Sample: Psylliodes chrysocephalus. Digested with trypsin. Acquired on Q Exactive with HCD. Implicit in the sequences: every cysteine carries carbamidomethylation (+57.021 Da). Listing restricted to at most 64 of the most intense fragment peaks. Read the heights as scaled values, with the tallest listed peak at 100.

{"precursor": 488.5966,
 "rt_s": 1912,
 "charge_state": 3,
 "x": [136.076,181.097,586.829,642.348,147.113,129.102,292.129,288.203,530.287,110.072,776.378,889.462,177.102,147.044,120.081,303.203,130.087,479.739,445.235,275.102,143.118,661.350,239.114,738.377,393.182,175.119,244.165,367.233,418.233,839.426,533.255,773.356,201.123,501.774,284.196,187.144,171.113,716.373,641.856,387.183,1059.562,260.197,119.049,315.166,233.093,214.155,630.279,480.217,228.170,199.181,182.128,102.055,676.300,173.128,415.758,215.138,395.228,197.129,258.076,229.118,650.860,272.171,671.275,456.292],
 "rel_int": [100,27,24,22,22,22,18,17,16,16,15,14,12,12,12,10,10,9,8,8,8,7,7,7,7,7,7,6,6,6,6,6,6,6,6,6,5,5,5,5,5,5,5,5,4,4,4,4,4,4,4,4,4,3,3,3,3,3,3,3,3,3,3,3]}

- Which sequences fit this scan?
  YQLGIIDKDDGVK 0.99

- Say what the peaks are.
  y1 +K	147.113
y3 +GV	303.203
y4 +D	418.233
y5 +D	533.255
y6 +K	661.350
y7 +D	776.378
y8 +I	889.462
y8²⁺	445.235
y9²⁺ +I	501.774
y10 +G	1059.562
y10²⁺	530.287
y11²⁺ +L	586.829
y12²⁺ +Q	650.860
b2 +YQ	292.129
y1-H2O	129.102
y1-NH3	130.087
y2-H2O	228.170
y12-H2O²⁺	641.856
y12-NH3²⁺	642.348
b2-NH3	275.102
int LG-CO	143.118
int LG	171.113
int ID-CO	201.123
int ID	229.118
int LGI	284.196
imm(Y)	136.076